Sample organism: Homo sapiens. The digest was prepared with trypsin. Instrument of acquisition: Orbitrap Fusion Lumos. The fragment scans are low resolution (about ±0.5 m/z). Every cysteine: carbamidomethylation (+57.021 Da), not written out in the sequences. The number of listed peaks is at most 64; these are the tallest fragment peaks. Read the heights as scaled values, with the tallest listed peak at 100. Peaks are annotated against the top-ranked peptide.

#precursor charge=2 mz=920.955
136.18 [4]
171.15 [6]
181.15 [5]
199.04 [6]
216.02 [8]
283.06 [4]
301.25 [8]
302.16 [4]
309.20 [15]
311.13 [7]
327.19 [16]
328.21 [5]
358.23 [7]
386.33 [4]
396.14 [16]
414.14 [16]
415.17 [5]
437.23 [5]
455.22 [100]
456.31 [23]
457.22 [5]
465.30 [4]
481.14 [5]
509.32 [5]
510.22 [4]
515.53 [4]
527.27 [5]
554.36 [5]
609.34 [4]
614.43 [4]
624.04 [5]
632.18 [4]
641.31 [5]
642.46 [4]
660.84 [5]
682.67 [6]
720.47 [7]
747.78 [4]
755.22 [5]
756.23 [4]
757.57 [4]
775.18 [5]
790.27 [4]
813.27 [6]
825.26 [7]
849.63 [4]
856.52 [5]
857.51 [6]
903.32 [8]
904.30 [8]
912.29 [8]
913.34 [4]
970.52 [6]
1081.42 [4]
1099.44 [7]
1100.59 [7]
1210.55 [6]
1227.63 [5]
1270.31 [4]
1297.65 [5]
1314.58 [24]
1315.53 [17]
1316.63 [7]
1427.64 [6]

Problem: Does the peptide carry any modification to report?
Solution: No, there is none to report.

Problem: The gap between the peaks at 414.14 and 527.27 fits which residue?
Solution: The observed gap, 113.13, agrees with the residue mass of leucine or isoleucine (L/I), 113.08.

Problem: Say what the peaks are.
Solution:
y3 301.25
y4 358.23
y5 455.22
y6 554.36
y7 641.31
y8 755.22
y9 856.52
y10 970.52
y11 1099.44
y12 1227.63
y13 1314.58
y14 1427.64
b2 199.04
b3 327.19
b4 414.14
b5 527.27
y3-H2O 283.06
y5-H2O 437.23
y11-H2O 1081.42
y12-NH3 1210.55
y13-NH3 1297.65
b2-H2O 181.15
b3-H2O 309.20
b4-H2O 396.14
b5-H2O 509.32
a2 171.15
b4 M+1 415.17
y5 M+1 456.31
y13 M+1 1315.53

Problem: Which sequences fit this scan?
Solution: PTQSISQENTNSVPGGPK
Confidence: 99%
Other possibilities: none

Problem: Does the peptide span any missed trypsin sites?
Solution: Zero missed sites.